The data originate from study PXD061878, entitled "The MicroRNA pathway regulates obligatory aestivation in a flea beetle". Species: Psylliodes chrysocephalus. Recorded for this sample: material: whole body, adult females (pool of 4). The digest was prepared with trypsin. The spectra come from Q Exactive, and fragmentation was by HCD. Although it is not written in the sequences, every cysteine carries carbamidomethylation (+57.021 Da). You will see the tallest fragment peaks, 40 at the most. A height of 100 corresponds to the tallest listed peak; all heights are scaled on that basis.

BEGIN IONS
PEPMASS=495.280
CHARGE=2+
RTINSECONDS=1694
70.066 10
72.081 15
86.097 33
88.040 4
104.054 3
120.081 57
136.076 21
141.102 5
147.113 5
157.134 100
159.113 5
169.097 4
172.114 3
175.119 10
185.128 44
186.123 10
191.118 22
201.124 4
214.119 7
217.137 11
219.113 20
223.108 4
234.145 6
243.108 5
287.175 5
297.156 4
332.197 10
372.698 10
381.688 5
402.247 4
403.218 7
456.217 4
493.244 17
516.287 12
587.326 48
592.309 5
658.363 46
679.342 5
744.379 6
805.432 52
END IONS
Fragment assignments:
175.119 y1
402.247 y3
516.287 y4
587.326 y5
658.363 y6
805.432 y7
403.218 y7(2+)
185.128 b2
332.197 b3
157.134 a2
191.118 int FA-CO
219.113 int FA
86.097 imm. L/I
120.081 imm. F
Peptide call: AIFAANNIR
Conf.: very strong
Also possible: none close
Elemental formula: C44H72N14O12; Theoretical neutral mass: 988.5454 Da; Bond coverage: 6 of 8; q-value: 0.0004; Measured neutral mass: 988.545 Da
Further peaks fit a co-eluting peptide: NVNQVSYSVGAMSK, 3+, precursor 495.25. Ions: y1 147.113, b2 214.119, y2 234.145, b4 456.217, y5 493.244, y6 592.309, y7 679.342